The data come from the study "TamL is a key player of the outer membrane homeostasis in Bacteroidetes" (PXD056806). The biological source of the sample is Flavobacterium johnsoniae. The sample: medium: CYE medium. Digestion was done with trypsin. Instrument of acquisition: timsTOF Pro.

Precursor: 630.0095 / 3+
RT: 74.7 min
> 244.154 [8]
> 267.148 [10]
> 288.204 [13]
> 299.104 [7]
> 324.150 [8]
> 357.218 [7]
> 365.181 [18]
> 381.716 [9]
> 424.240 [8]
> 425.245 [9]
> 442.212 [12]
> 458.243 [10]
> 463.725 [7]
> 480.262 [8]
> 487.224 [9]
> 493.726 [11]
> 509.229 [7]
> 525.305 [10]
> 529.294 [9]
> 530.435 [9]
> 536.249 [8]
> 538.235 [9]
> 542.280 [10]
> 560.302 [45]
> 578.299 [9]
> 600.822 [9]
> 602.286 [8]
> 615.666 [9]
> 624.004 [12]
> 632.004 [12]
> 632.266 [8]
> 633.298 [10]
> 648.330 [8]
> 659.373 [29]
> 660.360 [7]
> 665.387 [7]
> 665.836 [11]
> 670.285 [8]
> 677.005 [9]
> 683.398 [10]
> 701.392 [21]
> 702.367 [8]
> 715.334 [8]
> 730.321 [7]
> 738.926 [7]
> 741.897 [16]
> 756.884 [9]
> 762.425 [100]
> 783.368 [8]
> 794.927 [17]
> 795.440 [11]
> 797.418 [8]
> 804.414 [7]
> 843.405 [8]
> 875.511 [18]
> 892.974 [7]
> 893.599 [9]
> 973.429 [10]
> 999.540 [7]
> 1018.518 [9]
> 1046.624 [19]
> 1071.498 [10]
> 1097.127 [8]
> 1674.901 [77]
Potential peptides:
1) NVSWENLGLIPNTFRK, 0.90
Elemental formula: C86H134N24O24 | Calculated mass: 1887.0003 Da | Share of listed intensity explained: 31% | Protein: UDP-N-acetylglucosamine 1-carboxyvinyltransferase (murA, A0A1M5KM26) | Measured neutral mass: 1887.007 Da
Assigned peaks: 381.716 y6++; 487.224 b4+; 624.004 p-H2O+++; 701.392 y12++; 730.321 b6+; 762.425 y6+; 843.405 b7+; 875.511 y7+; 1674.901 y14+